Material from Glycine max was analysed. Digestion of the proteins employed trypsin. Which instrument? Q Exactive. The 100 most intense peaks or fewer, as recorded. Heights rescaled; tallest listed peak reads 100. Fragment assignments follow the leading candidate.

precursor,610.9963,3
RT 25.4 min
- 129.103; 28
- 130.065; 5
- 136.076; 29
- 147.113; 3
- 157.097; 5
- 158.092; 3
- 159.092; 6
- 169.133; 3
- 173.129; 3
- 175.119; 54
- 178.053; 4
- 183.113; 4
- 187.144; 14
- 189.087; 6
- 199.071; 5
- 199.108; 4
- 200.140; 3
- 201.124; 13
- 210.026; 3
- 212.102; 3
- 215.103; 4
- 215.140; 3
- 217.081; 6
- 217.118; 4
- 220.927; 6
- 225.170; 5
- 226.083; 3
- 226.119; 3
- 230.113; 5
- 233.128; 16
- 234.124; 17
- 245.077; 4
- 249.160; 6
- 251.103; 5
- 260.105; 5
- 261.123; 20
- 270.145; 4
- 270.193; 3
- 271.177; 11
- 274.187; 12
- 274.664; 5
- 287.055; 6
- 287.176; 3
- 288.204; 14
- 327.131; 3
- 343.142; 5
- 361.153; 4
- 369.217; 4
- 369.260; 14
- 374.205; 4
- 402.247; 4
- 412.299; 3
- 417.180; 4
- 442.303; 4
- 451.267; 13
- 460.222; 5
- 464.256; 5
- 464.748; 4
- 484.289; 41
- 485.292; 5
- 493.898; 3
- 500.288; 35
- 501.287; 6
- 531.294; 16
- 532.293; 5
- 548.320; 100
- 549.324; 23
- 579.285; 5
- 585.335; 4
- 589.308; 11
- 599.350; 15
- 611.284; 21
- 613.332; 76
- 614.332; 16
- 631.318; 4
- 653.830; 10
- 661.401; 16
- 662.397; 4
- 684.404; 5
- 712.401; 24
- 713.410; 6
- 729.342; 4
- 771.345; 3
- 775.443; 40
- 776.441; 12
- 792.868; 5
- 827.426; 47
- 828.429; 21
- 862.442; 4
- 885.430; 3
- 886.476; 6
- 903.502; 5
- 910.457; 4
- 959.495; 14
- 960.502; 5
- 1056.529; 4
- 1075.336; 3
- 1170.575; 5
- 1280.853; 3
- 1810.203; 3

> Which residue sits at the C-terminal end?
Arginine, R.

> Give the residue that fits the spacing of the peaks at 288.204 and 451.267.
With a residue mass of 163.063, tyrosine (Y) matches the gap of 163.063.

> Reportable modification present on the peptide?
No, none.

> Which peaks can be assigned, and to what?
175.119 y1 | 288.204 y2 | 451.267 y3 | 548.320 y4 | 274.664 y4 2+ | 661.401 y5 | 775.443 y6 | 903.502 y7 | 270.193 b2 | 369.260 b3 | 484.289 b4 | 613.332 b5 | 712.401 b6 | 827.426 b7 | 1056.529 b9 | 1170.575 b10 | 158.092 y1-NH3 | 271.177 y2-NH3 | 531.294 y4-NH3 | 886.476 y7-NH3 | 910.457 b8-H2O | 585.335 a5 | 684.404 a6 | 189.087 int(DT-CO) | 199.071 int(DT-H2O) | 212.102 int(TQ-H2O) | 215.103 int(VD) | 217.081 int(DT) | 230.113 int(TQ) | 233.128 int(PY-CO) | 245.077 int(DE) | 261.123 int(PY) | 374.205 int(LPY) | 136.076 imm(Y) | 485.292 b4 iso1 | 532.293 y4-NH3 iso1 | 549.324 y4 iso1 | 614.332 b5 iso1 | 713.410 b6 iso1 | 776.441 y6 iso1 | 828.429 b7 iso1

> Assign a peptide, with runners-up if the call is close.
RLVDEVDTQNLPYIR
Match probability: 0.99

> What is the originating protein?
2-hydroxyisoflavanone synthase (IFS2, Q9SWR5), residues 342 to 356 (other genes whose proteins hold it: 7).